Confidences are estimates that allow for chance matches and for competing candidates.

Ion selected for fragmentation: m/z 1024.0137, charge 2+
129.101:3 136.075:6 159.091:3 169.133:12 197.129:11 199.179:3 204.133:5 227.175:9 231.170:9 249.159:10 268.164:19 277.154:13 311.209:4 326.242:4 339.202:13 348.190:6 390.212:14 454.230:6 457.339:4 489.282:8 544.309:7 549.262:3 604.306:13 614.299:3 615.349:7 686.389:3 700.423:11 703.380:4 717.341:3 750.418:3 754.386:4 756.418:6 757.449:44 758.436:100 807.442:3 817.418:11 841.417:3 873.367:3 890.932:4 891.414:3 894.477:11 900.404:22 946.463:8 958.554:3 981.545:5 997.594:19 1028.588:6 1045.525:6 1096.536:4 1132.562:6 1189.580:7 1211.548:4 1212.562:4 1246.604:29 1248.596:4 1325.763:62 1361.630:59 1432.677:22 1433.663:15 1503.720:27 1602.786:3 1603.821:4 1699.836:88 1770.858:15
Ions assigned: 204.133 = y2 | 390.212 = y3 | 489.282 = y4 | 604.306 = y5 | 703.380 = y6 | 817.418 = y7 | 946.463 = y8 | 1045.525 = y9 | 1132.562 = y10 | 1189.580 = y11 | 1246.604 = y12 | 1361.630 = y13 | 1432.677 = y14 | 1503.720 = y15 | 1602.786 = y16 | 1699.836 = y17 | 1770.858 = y18 | 277.154 = b2 | 348.190 = b3 | 544.309 = b5 | 615.349 = b6 | 686.389 = b7 | 129.101 = y1-H2O | 841.417 = b9-NH3 | 249.159 = a2 | 169.133 = int. PV-CO | 197.129 = int. PV | 268.164 = int. APV | 339.202 = int. APVA | 454.230 = int. PVAAN[Deamidated] | 136.075 = Y immonium | 159.091 = W immonium
Putative peptide: YLAPVAAN[Deamidated]GGSVENVDVWGK
Confidence: 99%
Calculated monoisotopic mass: 2046.0058 Da; Backbone bonds with an ion: 17 of 19; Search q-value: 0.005; Neutral mass: 2046.013 Da

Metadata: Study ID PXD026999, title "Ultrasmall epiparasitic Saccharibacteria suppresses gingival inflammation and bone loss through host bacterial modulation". Derived from Schaalia odontolytica. Sample conditions: material: cell wall; medium: brain heart infusion (BHI) broth; time: 24 h growth; extract: mutanolysin-released cell wall proteins. The proteins had been digested by trypsin. The instrument was Orbitrap Fusion.